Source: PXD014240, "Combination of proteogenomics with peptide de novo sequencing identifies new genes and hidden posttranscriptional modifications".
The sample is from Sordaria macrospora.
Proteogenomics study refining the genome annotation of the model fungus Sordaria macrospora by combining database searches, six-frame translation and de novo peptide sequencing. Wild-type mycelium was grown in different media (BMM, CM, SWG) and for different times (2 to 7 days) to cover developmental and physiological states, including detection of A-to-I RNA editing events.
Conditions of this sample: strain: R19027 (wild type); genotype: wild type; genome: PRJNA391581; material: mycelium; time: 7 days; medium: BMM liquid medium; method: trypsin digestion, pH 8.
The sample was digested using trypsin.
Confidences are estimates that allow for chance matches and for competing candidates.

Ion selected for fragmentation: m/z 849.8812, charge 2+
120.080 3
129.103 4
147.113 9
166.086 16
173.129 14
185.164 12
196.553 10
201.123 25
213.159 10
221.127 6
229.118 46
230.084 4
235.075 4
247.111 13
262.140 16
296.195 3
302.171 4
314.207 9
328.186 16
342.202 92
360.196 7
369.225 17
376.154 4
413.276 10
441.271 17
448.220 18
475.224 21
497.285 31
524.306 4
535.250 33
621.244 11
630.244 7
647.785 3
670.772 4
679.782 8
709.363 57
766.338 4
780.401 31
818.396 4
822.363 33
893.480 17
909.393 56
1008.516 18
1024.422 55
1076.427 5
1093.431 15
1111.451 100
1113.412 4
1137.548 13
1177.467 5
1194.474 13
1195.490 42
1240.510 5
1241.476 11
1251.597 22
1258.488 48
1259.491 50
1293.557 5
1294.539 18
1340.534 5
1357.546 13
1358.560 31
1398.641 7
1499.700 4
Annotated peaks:
y1 +K 147.113
y2 +D 262.140
y3 +W 448.220
y4 +S 535.250
y7 +GTE 822.363
y8 +S 909.393
y9 +N[Deamidated] 1024.422
y10 +S 1111.451
y11 +M[Oxidation] 1258.488
y12 +V 1357.546
b2 +ID 229.118
b3 +I 342.202
b4 +V 441.271
y1-H2O 129.103
y12-CH4SO 1293.557
y12-NH3 1340.534
y12-NH3^2+ 670.772
b5-CH4SO 524.306
a2 201.123
a3 314.207
a4 413.276
int. IV-CO 185.164
int. IV 213.159
int. M[Oxidation]S 235.075
int. VM[Oxidation] 247.111
int. DIV 328.186
int. IVM[Oxidation] 360.196
int. DIVM[Oxidation] 475.224
y11 13C 1259.491
Top candidate: IDIVM[Oxidation]SN[Deamidated]SGTESWDK - 99%
Molecular formula: C71H111N17O29S | Precursor mass error: +1.4 ppm | Matched intensity: 61% | Cleavages seen: 11 of 14 | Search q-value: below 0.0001 | Source protein: Putative tetrahydroxynaphthalene reductase (teh, A7DWM4) | Location: 93-107 | Residues whose order the peaks leave open: I1-D2, G9-E11